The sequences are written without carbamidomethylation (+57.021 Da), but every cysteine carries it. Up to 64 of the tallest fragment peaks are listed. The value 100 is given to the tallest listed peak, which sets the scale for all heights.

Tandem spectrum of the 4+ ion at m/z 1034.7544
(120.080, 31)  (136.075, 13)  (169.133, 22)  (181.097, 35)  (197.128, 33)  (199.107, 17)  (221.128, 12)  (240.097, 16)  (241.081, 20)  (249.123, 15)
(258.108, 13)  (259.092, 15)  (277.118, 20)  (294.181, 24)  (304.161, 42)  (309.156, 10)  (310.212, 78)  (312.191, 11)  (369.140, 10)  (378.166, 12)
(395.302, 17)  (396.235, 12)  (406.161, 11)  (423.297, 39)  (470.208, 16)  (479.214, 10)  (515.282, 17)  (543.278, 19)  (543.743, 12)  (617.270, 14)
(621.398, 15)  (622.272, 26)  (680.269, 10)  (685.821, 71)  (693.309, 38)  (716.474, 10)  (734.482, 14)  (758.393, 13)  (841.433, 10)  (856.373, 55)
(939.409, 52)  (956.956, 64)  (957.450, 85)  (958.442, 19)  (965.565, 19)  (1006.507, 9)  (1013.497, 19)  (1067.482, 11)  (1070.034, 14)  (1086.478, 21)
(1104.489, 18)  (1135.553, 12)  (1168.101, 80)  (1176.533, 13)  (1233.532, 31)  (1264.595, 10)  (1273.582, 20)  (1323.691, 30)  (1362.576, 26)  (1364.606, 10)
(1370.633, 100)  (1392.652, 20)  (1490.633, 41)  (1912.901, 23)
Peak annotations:
- y2 +ER, 304.16
- y9, 1176.53
- y10 +P, 1273.58
- y11 +P, 1370.63
- y11(2+), 685.82
- y17, 1912.90
- y17(2+), 956.96
- y18(2+) +L, 1013.50
- y19(2+) +L, 1070.03
- y21(2+) +PV, 1168.10
- y24(2+) +PTL, 1323.69
- b5, 622.27
- b6 +A, 693.31
- b7 +Y, 856.37
- b8(2+) +T, 479.21
- b9 +F, 1104.49
- b10 +E, 1233.53
- b10(2+), 617.27
- b11 +E, 1362.58
- b12 +Q, 1490.63
- b4-98, 396.24
- b7-98, 758.39
- b8-18, 939.41
- b8-18(2+), 470.21
- b9-98, 1006.51
- b9-18, 1086.48
- b9-18(2+), 543.74
- b10-98, 1135.55
- b11-98, 1264.60
- b12-98, 1392.65
- internal-PV-28, 169.13
- internal-PT-18, 181.10
- internal-PV, 197.13
- internal-PT, 199.11
- internal-TF-28, 221.13
- internal-EQ-18, 240.10
- internal-EE-18, 241.08
- internal-TF, 249.12
- internal-EQ, 258.11
- internal-EE, 259.09
- internal-FE, 277.12
- internal-PTL-18, 294.18
- internal-LPV, 310.21
- internal-PTL, 312.19
- internal-TFE, 378.17
- internal-FEE, 406.16
- internal-LPVL, 423.30
- internal-PTSSGL, 543.28
- internal-PTLPVL, 621.40
- immonium F, 120.08
- immonium Y, 136.08
- y17(2+) iso1, 957.45
Possible peptides:
1) RGS[Phospho]LQAYTFEEQPTLPVLLPTSSGLPPGWEEKQDER: almost certain, 99%
Mods: phosphorylation on S3; Chemical formula: C181H280N47O62P; Protein match: E3 ubiquitin-protein ligase NEDD4 (NEDD4, P46934); Organism: Homo sapiens

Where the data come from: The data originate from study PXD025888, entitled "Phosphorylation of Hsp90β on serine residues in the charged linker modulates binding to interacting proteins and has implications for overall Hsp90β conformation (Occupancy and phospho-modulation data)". The biological source of the sample is Homo sapiens. MS/MS acquired on Orbitrap Fusion.